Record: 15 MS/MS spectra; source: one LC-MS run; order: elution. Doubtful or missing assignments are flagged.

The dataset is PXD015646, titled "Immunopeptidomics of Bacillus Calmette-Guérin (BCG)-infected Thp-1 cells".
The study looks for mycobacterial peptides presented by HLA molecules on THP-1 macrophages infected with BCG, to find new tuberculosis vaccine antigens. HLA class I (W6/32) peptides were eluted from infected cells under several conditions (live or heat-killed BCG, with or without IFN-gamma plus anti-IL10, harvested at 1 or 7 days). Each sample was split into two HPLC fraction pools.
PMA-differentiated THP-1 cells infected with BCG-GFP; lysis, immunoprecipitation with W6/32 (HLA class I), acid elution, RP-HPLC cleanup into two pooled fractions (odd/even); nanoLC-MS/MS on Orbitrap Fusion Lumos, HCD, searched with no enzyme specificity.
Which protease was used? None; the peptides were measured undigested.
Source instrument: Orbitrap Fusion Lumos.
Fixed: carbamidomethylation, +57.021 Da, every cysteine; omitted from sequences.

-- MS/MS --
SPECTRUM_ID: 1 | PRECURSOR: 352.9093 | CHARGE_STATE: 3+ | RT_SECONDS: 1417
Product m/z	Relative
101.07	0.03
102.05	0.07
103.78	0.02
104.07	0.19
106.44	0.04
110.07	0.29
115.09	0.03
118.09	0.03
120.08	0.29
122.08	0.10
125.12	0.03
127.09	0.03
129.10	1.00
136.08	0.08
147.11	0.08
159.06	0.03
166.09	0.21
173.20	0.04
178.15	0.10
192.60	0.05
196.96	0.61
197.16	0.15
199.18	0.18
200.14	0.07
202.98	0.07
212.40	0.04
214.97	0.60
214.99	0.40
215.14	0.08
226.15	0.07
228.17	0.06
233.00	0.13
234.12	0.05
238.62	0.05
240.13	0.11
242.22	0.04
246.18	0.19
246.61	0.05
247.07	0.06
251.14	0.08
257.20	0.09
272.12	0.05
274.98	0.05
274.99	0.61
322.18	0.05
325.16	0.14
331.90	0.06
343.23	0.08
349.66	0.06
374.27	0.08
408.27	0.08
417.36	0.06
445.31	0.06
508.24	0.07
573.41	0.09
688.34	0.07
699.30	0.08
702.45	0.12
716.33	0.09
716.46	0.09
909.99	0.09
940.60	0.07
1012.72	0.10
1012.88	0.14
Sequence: KLLEKAKKV
Estimated probability: 90%
Labelled peaks:
ion	m/z
y1	118.09
y2	246.18
y3	374.27
y4	445.31
y5	573.41
y6	702.45
y7 2+	408.27
y2-H2O	228.17
imm(E)	102.05

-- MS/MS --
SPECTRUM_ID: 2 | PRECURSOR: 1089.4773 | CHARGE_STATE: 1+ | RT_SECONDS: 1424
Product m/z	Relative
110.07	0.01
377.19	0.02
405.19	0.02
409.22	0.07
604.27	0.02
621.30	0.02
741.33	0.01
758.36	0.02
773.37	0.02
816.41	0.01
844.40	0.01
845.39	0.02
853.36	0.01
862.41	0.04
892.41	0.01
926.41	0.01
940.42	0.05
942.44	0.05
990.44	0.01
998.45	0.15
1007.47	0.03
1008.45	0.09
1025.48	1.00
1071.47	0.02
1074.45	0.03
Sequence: M(ox)PSHPDRAY
Estimated probability: 90%
Labelled peaks:
ion	m/z
y3	409.22
y5	621.30
y6	758.36
y7	845.39
y8	942.44
y5-NH3	604.27
y6-NH3	741.33
b4-CH4SO	405.19
b7-CH4SO	773.37
b8-CH4SO	844.40
parent-CH4SO	1025.48
parent-H2O	1071.47
imm(H)	110.07

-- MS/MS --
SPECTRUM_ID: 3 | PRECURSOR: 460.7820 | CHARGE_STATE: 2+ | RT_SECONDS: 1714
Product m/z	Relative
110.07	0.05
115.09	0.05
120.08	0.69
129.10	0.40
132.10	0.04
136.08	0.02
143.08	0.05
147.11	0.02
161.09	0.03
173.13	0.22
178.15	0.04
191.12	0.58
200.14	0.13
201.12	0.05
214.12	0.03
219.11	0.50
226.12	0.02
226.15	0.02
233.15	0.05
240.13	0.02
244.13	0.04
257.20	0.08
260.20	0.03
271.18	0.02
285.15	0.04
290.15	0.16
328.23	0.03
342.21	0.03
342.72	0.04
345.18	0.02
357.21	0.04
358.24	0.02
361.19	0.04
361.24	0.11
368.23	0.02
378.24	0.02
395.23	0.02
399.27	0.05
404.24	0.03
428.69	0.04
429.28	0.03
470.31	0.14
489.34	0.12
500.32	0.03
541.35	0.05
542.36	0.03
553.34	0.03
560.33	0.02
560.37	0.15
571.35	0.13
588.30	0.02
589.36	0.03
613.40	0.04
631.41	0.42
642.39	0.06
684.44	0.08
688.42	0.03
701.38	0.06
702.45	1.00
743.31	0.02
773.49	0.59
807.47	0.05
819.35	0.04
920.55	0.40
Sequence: FAAAAKKTL
Estimated probability: 99%
Labelled peaks:
ion	m/z
y1	132.10
y2	233.15
y3	361.24
y4	489.34
y5	560.37
y6	631.41
y7	702.45
y8	773.49
b2	219.11
b3	290.15
b4	361.19
b7	688.42
b8 2+	395.23
y5-H2O	542.36
y6-H2O	613.40
y7-H2O	684.44
y7-H2O 2+	342.72
y8-H2O 2+	378.24
a2	191.12
parent	920.55
int AA-CO	115.09
int AA	143.08
int AK	200.14
int AAA	214.12
int KK	257.20
int AAK	271.18
int AAAA	285.15
int AKK	328.23
int AAAK	342.21
int KKT	358.24
int AAKK	399.27
int AKKT	429.28
imm(F)	120.08

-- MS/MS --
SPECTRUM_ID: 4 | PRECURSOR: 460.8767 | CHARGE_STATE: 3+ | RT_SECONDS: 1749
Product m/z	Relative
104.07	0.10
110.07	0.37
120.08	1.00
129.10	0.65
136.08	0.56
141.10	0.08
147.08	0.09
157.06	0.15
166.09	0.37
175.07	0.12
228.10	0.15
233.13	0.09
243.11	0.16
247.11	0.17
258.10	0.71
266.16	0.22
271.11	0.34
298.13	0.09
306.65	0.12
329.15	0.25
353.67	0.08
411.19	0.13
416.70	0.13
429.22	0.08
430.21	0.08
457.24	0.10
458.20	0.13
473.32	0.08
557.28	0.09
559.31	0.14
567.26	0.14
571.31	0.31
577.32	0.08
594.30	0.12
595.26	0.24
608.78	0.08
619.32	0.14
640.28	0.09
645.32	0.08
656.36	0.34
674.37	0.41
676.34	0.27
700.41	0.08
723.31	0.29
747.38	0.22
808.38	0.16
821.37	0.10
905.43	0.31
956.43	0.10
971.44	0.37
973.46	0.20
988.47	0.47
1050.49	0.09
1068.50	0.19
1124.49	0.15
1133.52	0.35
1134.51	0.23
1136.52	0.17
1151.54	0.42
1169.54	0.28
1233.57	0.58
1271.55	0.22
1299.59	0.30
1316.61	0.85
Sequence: M(ox)PYNHQHKYF
Estimated probability: 99%
Labelled peaks:
ion	m/z
y1	166.09
y2	329.15
y3	457.24
y4	594.30
y6 2+	430.21
y7	973.46
y8	1136.52
y9	1233.57
y7-NH3	956.43
y9-NH3 2+	608.78
b4-CH4SO	458.20
b5-CH4SO	595.26
b6-CH4SO	723.31
b8-CH4SO	988.47
b9-CH4SO	1151.54
int HKY	429.22
int QHKY	557.28
int PYNHQ	640.28
imm(H)	110.07
imm(F)	120.08
imm(Y)	136.08

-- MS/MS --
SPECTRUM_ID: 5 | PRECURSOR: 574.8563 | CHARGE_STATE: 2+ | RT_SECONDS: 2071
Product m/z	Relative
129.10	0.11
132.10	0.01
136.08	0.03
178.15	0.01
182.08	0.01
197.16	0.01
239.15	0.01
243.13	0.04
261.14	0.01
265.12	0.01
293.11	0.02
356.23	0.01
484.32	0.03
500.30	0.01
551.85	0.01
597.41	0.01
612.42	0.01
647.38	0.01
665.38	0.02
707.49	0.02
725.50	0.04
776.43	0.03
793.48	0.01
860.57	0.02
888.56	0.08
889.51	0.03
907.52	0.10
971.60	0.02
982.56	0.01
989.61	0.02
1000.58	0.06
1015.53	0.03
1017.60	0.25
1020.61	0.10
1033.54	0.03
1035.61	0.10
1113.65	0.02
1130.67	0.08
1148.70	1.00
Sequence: KLNKKLYEL
Estimated probability: 99%
Labelled peaks:
ion	m/z
y1	132.10
y2	261.14
y5	665.38
y6	793.48
y7	907.52
y8	1020.61
b3	356.23
b4	484.32
b5	612.42
b6	725.50
b7	888.56
b8	1017.60
y2-H2O	243.13
y7-H2O	889.51
b6-H2O	707.49
b8-NH3	1000.58
b8-H2O 2+	500.30
a7	860.57
a8	989.61
parent	1148.70
imm(Y)	136.08

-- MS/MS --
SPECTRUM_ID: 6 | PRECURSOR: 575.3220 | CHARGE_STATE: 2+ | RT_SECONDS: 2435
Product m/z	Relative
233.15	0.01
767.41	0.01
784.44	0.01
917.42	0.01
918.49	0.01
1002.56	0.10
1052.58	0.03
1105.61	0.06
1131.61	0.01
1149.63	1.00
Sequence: TLRQERLSF
Estimated probability: 60%
Labelled peaks:
ion	m/z
b6	784.44
y7-NH3	918.49
b6-NH3	767.41
parent	1149.63

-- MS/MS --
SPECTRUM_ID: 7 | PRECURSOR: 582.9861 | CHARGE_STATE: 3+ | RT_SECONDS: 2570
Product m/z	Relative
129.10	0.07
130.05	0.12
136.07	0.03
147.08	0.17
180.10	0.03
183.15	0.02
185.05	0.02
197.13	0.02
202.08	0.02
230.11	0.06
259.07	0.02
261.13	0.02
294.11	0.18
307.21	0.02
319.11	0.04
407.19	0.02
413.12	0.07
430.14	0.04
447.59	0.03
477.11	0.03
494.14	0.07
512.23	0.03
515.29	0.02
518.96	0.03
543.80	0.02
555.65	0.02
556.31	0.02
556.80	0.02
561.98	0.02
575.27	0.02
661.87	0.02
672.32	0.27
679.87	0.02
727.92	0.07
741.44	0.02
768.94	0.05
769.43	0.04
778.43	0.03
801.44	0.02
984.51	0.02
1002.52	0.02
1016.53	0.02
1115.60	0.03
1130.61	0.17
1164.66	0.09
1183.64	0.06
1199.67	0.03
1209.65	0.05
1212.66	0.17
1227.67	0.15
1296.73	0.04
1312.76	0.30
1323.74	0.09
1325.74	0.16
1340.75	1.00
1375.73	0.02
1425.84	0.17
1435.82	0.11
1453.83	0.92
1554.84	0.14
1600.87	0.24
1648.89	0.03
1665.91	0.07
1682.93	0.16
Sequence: KPVSKMRMATPLLM(ox)Q
Estimated probability: 90%
Labelled peaks:
ion	m/z
y1	147.08
y2	294.11
y3	407.19
b9 2+	515.29
b10	1130.61
b11	1227.67
b12	1340.75
b13	1453.83
b14	1600.87
y1-NH3	130.05
y2-CH4SO	230.11
y14-CH4SO	1554.84
b3-H2O	307.21
b10-H2O 2+	556.80
b11-H2O	1209.65
b12-H2O 2+	661.87
b13-H2O	1435.82
a11	1199.67
a12	1312.76
a13	1425.84
int PV	197.13
int LM(ox)	261.13

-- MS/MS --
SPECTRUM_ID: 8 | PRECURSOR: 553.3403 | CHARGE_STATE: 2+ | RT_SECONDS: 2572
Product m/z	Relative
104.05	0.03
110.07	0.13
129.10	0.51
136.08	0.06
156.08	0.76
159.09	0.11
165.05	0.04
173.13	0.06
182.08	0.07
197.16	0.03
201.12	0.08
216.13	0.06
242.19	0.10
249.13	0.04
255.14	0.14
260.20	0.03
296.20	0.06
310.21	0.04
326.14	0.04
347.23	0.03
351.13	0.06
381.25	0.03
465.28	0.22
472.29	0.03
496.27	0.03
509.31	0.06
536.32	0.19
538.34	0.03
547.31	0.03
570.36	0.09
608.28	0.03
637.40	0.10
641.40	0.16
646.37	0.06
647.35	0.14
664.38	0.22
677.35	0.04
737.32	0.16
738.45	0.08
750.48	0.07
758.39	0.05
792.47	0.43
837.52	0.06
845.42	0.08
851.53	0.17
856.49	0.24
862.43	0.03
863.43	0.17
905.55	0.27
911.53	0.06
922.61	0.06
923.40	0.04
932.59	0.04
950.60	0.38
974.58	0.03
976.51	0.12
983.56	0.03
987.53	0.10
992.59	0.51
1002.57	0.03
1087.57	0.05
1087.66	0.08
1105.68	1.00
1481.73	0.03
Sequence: ISLKQAPLVH
Estimated probability: 99%
Labelled peaks:
ion	m/z
y1	156.08
y2	255.14
y4	465.28
y5	536.32
y6	664.38
y7	792.47
y8	905.55
y9	992.59
b2	201.12
b5	570.36
b6	641.40
b7	738.45
b8	851.53
b9	950.60
y6-NH3	647.35
y9-H2O	974.58
b3-H2O	296.20
b9-H2O	932.59
a2	173.13
a9	922.61
int LK	242.19
int PLV	310.21
int APLV	381.25
imm(H)	110.07

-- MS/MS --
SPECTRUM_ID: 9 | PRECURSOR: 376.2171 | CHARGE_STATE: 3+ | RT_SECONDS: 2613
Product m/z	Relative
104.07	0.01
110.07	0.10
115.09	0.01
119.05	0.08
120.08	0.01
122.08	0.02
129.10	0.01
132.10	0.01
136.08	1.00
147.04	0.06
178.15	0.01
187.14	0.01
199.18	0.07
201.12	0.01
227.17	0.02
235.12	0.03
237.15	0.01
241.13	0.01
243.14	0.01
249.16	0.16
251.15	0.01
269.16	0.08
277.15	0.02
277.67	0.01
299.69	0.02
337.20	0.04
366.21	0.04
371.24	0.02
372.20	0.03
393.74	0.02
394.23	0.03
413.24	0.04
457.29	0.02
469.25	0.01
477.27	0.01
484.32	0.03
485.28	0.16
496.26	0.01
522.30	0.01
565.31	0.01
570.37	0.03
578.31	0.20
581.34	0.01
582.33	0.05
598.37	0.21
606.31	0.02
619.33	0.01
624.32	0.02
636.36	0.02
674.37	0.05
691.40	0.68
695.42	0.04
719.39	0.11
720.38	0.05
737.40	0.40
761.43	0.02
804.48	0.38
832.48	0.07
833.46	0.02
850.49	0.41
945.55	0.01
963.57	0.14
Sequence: YLLTRNPHL
Estimated probability: 99%
Labelled peaks:
ion	m/z
y1	132.10
y2	269.16
y3	366.21
y5	636.36
y6	737.40
y7	850.49
y8	963.57
b2	277.15
b6	761.43
y2-H2O	251.15
y5-NH3	619.33
y6-H2O	719.39
y6-NH3	720.38
y7-H2O	832.48
y7-NH3	833.46
a2	249.16
int LL-CO	199.18
int LL	227.17
int PH	235.12
int LTR	371.24
int TRN	372.20
int TRNP	469.25
int LLTR	484.32
int LTRN	485.28
imm(H)	110.07
imm(Y)	136.08

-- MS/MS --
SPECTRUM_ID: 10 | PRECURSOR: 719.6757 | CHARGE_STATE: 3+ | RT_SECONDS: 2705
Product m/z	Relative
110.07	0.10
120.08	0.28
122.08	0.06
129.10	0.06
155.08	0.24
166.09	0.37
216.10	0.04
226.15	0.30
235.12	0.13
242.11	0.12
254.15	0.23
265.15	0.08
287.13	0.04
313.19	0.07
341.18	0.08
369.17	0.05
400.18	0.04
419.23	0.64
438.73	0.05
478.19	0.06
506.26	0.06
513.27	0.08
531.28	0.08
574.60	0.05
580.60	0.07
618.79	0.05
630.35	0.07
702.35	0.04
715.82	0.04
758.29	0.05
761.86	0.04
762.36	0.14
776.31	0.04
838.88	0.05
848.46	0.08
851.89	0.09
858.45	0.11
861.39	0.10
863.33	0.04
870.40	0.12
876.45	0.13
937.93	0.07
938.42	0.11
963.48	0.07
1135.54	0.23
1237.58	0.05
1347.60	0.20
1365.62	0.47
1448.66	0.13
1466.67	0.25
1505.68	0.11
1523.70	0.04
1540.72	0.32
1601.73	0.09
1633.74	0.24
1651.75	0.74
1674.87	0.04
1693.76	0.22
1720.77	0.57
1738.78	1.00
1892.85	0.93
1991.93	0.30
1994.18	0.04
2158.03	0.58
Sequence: HPKPDTTVSGDTETGQSPGVF
Estimated probability: 99%
Labelled peaks:
ion	m/z
y1	166.09
y2	265.15
y4	419.23
y5	506.26
b2	235.12
b8	876.45
b8 2+	438.73
b9	963.48
b11	1135.54
b12 2+	618.79
b13	1365.62
b14	1466.67
b15	1523.70
b16	1651.75
b17	1738.78
b19	1892.85
b20	1991.93
b8-H2O	858.45
b13-H2O	1347.60
b14-H2O	1448.66
b15-H2O	1505.68
b16-H2O	1633.74
b17-H2O	1720.77
b17-NH3 2+	861.39
b19-H2O 2+	937.93
b19-NH3 2+	938.42
a8	848.46
int PG	155.08
int QS	216.10
int PK	226.15
int SPG	242.11
int PGV	254.15
int TGQ	287.13
int KPD	341.18
imm(H)	110.07
imm(F)	120.08

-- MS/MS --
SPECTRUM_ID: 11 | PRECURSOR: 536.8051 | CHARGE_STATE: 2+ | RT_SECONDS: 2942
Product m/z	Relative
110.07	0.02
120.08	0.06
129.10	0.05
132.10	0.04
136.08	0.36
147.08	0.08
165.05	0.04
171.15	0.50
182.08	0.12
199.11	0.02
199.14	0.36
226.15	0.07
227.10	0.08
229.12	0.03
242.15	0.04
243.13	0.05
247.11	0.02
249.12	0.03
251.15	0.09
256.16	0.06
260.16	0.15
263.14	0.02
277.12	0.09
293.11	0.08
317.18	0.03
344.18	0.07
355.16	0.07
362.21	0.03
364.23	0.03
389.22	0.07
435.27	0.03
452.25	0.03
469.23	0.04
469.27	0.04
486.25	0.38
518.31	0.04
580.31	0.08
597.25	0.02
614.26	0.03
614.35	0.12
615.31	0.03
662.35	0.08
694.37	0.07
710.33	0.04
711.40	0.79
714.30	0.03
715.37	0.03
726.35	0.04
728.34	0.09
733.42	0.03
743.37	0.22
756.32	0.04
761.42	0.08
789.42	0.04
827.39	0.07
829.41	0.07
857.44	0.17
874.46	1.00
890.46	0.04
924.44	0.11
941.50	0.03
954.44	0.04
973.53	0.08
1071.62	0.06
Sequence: VVYPKPEQL
Estimated probability: 99%
Labelled peaks:
ion	m/z
y1	132.10
y2	260.16
y4	486.25
y5	614.35
y6	711.40
y7	874.46
y8	973.53
b2	199.14
b3	362.21
b8	941.50
y2-H2O	242.15
y2-NH3	243.13
y4-NH3	469.23
y6-NH3	694.37
y7-NH3	857.44
a2	171.15
int PE-CO	199.11
int PK	226.15
int PE	227.10
int VY	263.14
int PEQ	355.16
int YPK	389.22
int PKPE	452.25
int PKPEQ	580.31
imm(Y)	136.08

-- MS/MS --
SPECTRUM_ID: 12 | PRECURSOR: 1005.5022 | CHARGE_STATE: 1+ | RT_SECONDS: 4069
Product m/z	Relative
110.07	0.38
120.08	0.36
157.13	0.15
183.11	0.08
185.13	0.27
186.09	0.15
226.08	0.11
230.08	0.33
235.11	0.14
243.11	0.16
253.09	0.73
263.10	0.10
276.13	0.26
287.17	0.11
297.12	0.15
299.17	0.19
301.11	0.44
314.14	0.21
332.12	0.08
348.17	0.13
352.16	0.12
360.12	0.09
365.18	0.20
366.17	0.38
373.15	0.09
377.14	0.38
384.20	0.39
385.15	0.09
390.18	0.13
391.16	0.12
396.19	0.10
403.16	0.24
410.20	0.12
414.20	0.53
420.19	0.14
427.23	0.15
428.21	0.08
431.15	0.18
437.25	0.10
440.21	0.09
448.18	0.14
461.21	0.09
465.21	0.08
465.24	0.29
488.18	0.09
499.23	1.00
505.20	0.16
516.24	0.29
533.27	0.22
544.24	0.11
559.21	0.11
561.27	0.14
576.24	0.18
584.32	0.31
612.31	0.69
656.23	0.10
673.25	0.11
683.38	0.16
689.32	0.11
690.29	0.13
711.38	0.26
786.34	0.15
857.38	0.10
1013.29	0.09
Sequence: LANDFQNAL
Estimated probability: 99%
Labelled peaks:
ion	m/z
b2	185.13
b3	299.17
b4	414.20
b5	561.27
b6	689.32
y4-H2O	427.23
y4-NH3	428.21
b4-H2O	396.19
b5-NH3	544.24
b7-NH3	786.34
b8-NH3	857.38
a2	157.13
a5	533.27
imm(F)	120.08

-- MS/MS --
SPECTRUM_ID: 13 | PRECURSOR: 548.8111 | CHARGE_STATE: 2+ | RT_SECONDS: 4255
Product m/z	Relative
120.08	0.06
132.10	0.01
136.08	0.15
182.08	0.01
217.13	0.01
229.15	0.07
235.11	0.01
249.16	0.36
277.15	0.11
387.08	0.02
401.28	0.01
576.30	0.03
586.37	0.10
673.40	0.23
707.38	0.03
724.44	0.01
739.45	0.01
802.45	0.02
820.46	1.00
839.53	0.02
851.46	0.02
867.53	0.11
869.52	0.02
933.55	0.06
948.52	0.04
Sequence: YIFSGQIRL
Estimated probability: 99%
Labelled peaks:
ion	m/z
y1	132.10
y3	401.28
y5	586.37
y6	673.40
y7	820.46
y8	933.55
b2	277.15
y7-H2O	802.45
a2	249.16
int FS	235.11
imm(F)	120.08
imm(Y)	136.08

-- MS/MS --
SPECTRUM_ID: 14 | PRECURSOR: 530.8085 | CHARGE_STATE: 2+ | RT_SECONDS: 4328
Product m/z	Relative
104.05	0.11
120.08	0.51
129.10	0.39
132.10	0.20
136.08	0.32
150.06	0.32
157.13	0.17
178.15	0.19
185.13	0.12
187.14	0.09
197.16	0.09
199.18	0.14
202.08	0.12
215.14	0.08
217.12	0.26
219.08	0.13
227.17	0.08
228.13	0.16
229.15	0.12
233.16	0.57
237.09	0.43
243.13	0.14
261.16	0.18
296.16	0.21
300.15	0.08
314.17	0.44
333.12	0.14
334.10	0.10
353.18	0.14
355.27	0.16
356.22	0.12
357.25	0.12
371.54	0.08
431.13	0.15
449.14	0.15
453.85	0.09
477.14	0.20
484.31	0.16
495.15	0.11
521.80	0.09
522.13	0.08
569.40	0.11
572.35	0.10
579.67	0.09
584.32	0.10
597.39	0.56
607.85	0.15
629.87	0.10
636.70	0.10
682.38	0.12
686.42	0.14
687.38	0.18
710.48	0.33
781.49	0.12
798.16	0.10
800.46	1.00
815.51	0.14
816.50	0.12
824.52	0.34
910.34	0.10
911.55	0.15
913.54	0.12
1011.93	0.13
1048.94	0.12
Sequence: KLIEILNSM
Estimated probability: 99%
Labelled peaks:
ion	m/z
y1	150.06
y2	237.09
b3	355.27
b4	484.31
b5	597.39
b6	710.48
b7	824.52
b8	911.55
y2-H2O	219.08
y3-H2O	333.12
y3-NH3	334.10
a5	569.40
parent-H2O 2+	521.80
int LIE	356.22
imm(M)	104.05

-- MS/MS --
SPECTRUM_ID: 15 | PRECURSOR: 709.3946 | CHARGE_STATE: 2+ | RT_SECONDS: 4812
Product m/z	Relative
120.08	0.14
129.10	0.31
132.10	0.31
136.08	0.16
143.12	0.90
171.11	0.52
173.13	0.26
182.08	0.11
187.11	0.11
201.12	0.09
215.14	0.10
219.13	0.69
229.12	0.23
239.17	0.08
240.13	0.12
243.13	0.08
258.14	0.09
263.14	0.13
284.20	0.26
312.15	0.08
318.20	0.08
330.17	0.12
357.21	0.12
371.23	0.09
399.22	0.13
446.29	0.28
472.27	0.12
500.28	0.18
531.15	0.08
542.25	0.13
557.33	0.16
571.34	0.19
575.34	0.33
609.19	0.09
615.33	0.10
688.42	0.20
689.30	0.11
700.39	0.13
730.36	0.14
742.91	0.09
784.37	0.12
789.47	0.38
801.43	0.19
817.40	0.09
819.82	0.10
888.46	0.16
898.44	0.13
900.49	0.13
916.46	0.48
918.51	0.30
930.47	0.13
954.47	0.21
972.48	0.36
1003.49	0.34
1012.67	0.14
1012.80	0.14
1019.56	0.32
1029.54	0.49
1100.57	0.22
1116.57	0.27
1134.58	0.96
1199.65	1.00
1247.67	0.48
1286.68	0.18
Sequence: GILDTETLEKVSI
Estimated probability: 99%
Labelled peaks:
ion	m/z
y1	132.10
y2	219.13
y3	318.20
y4	446.29
y5	575.34
y6	688.42
y7	789.47
y8	918.51
y9	1019.56
y10	1134.58
y11	1247.67
b2	171.11
b3	284.20
b4	399.22
b7	730.36
b9	972.48
b10	1100.57
b11	1199.65
b12	1286.68
y2-H2O	201.12
y5-H2O	557.33
y8-H2O	900.49
y10-H2O	1116.57
y11-H2O 2+	615.33
b9-H2O	954.47
a2	143.12
a4	371.23
parent-H2O 2+	700.39
int VS	187.11
int TL	215.14
int LD	229.12
int EK-H2O	240.13
int LE	243.13
int EK	258.14
int LDT-H2O	312.15
int LDT	330.17
int EKV	357.21
int TLEK	472.27